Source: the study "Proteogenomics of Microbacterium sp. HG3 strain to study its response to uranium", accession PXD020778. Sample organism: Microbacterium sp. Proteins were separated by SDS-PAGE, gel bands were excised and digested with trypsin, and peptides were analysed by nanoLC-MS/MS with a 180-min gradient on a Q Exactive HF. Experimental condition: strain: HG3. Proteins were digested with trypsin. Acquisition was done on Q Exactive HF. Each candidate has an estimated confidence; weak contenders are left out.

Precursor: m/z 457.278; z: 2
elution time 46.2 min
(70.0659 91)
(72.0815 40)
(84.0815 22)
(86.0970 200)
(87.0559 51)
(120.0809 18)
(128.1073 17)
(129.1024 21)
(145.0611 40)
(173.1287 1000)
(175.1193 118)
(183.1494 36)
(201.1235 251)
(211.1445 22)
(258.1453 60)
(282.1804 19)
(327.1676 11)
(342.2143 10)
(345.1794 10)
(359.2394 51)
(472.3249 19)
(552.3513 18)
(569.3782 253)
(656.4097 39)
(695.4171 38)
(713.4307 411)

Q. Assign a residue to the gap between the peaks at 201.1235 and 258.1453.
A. The gap is 57.0218, which matches glycine (G), residue mass 57.0215.

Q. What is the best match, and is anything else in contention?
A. SLGSPIALR (0.99)

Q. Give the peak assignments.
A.
ion	m/z
y1	175.1193
y3	359.2394
y4	472.3249
y5	569.3782
y6	656.4097
y7	713.4307
b2	201.1235
b3	258.1453
b4	345.1794
y3-NH3	342.2143
y5-NH3	552.3513
y7-H2O	695.4171
b4-H2O	327.1676
a2	173.1287
internal GS	145.0611
internal PI-CO	183.1494
internal PI	211.1445
internal PIA	282.1804
P immonium	70.0659
L/I immonium	86.0970